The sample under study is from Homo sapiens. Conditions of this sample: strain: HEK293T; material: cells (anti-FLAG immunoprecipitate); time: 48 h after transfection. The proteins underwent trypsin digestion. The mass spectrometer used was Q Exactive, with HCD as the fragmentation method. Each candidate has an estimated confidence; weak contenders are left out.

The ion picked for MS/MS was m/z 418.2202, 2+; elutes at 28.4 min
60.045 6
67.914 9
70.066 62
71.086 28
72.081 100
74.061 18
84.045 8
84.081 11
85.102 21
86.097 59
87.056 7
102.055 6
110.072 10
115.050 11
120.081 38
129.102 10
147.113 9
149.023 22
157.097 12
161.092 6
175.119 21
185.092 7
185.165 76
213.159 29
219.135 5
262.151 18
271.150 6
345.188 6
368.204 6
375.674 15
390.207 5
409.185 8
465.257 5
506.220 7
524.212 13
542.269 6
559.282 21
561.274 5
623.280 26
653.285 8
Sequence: VLVDM(ox)SR (confidence 99%)
Modifications: oxidation on M5 | Elemental formula: C34H62N10O12S | Calculated monoisotopic mass: 834.4269 Da | Bond coverage: 5 of 6 | Protein: T-complex protein 1 subunit beta (CCT2, P78371) | Protein positions: 83-89
Ions assigned: 60.05 (immonium S) | 72.08 (immonium V) | 86.10 (immonium L/I) | 175.12 (y1) | 185.17 (a2) | 213.16 (b2) | 262.15 (y2) | 345.19 (y3-CH4SO) | 409.19 (y3) | 524.21 (y4) | 559.28 (y5-CH4SO) | 623.28 (y5)